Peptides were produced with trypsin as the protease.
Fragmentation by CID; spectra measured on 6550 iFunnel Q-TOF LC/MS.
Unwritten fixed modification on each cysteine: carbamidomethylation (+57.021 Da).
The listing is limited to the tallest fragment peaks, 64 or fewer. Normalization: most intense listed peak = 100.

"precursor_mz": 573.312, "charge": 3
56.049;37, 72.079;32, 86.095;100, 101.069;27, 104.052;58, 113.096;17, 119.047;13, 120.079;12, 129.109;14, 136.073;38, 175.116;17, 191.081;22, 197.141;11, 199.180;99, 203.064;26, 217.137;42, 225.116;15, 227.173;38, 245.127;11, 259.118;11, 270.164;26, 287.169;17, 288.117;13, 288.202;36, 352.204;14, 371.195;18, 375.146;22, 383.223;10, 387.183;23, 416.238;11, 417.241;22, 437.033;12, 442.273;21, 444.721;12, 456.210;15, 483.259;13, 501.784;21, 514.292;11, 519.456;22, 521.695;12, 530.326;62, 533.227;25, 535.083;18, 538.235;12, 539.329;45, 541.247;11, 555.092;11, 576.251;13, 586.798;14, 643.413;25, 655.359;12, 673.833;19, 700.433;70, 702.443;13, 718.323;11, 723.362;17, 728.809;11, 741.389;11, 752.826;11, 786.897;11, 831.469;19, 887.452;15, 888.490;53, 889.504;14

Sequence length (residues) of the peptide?
Residues: 17.

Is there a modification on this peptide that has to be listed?
No reportable modification.

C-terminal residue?
Arginine (R)

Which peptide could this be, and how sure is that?
LISDATASAGMGLIELR
Confidence: firm, 99%
Could also be: nothing close

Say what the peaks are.
immonium L/I = 86.095, a2 = 199.180, y6 = 700.433, y4 = 530.326, immonium M = 104.052, y8 = 888.490, b2 = 227.173, y2 = 288.202, int(SD) = 203.064, y5 = 643.413, int(ISDA) = 387.183, y3 = 417.241, int(SDAT) = 375.146, y7 = 831.469, y1 = 175.116, b10 = 887.452, int(DAT) = 288.117, y7++ = 416.238